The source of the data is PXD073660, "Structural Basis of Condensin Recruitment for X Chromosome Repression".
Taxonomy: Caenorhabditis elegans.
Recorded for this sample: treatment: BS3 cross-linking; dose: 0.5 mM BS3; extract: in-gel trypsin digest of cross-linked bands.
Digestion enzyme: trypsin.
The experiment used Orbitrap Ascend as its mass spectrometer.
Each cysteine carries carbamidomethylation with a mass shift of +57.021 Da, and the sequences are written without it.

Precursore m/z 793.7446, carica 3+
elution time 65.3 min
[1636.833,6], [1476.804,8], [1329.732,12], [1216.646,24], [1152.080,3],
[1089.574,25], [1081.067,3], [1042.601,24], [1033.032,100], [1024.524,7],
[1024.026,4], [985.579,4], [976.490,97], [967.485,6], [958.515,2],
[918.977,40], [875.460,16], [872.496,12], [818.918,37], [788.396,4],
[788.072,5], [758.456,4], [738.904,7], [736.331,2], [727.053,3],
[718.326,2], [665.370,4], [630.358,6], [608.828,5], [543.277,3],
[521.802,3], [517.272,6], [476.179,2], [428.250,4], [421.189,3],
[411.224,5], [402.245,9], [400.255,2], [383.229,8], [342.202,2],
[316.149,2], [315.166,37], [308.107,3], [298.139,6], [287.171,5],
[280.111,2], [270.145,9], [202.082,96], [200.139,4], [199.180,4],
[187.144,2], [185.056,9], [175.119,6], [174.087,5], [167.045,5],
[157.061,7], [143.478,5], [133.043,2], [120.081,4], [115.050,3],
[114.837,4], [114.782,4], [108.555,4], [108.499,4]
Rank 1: no confident match